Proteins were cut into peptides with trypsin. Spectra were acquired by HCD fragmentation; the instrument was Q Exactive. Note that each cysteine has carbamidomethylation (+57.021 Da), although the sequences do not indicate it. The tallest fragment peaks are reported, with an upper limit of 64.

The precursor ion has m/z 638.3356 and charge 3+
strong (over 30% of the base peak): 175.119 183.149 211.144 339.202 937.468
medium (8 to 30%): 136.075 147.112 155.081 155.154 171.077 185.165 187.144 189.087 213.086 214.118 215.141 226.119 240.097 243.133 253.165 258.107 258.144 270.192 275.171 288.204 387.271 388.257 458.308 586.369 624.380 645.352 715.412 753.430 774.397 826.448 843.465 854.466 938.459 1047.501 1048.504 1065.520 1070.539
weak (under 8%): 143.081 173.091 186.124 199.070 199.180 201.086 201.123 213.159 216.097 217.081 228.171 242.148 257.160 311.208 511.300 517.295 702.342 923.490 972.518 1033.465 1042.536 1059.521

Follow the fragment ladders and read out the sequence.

At charge 3+, a precursor m/z of 638.3356 gives a neutral mass of 1911.985 Da.

y ladder, starting at 19.018 for water plus a proton, read from the C-terminus:
y1 175.119: +156.101 = R
y2 288.204: +113.085 = L/I
y3 387.271: +99.067 = V
y4 458.308: +71.037 = A
y5 586.369: +128.061 = Q
y6 715.412: +129.043 = E
y7 843.465: +128.053 = Q
y8 972.518: +129.053 = E
From the last y ion to the intact peptide (MH+): 940.47 = an unassigned stretch

Reading the b ions from the N-terminus, with a proton (1.007) as the start:
b2 270.192: +269.185 = perhaps L/I + R (order unknown)
b(n) 511.300: +241.108 = an unassigned stretch
b(n) 624.380: +113.080 = L/I
b(n) 753.430: +129.050 = E
b(n) 854.466: +101.036 = T
b(n) 1070.539: +216.073 = perhaps D + T, or E + S (order unknown)

The complement of y 972.518 lies 87.02 from b 854.466: S

Reading, N- to C-terminus: <gap 269.185><gap 241.108>LETSEQEQAVLR (unresolved stretches are given as masses). L stands for leucine or isoleucine, which have the same mass.

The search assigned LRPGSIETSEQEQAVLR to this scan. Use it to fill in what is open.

The gap of 269.185 is LR, calculated 269.185.
The gap of 241.108 is PGS, calculated 241.106.
Calculated mass 1912.001 Da; observed 1911.985 Da.

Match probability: 0.90
Marked peaks: [(175.119, "y1"), (253.165, "b2-NH3"), (258.144, "int. GSI"), (270.192, "b2"), (288.204, "y2"), (387.271, "y3"), (458.308, "y4"), (511.300, "b5"), (586.369, "y5"), (624.380, "b6"), (715.412, "y6"), (753.430, "b7"), (826.448, "y7-NH3"), (843.465, "y7"), (854.466, "b8"), (923.490, "b9-H2O"), (972.518, "y8"), (1042.536, "y9-NH3"), (1070.539, "b10")]